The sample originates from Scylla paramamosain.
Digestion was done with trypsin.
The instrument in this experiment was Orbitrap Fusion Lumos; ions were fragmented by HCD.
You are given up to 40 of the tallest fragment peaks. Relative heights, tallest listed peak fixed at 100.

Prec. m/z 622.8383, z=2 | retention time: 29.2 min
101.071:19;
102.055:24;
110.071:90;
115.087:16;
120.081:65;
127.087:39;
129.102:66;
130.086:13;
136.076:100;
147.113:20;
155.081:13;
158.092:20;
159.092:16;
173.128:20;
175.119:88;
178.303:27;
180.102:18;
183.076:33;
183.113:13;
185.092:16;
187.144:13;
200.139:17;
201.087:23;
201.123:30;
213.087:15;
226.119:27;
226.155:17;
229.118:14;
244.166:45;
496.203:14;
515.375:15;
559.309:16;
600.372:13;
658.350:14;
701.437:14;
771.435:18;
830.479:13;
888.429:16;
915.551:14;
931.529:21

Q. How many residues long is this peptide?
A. The peptide has 11 residues.

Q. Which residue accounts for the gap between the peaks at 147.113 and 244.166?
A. The gap equals 97.053 and corresponds to proline (P), which has a residue mass of 97.053.

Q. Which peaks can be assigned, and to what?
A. a1 = 102.055, y1-H2O = 129.102, y1-NH3 = 130.086, y1 = 147.113, b2-H2O = 183.076, b2 = 201.087, y2-H2O = 226.155, y2 = 244.166, y5 = 600.372, b8 = 888.429, y8 = 915.551

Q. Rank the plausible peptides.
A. [+42.0106]-SAETTLKDLPK (0.99)

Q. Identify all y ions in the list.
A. y1, y2, y5 and y8.

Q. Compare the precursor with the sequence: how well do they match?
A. The mass error is -3.2 ppm, as the calculated m/z is 622.8403.

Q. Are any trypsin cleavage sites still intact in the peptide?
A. The number of missed sites is 1: after K7.

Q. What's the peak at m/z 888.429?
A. Ion b8 is the peak at m/z 888.429: the first 8 residues (SAETTLKD), charge 1+.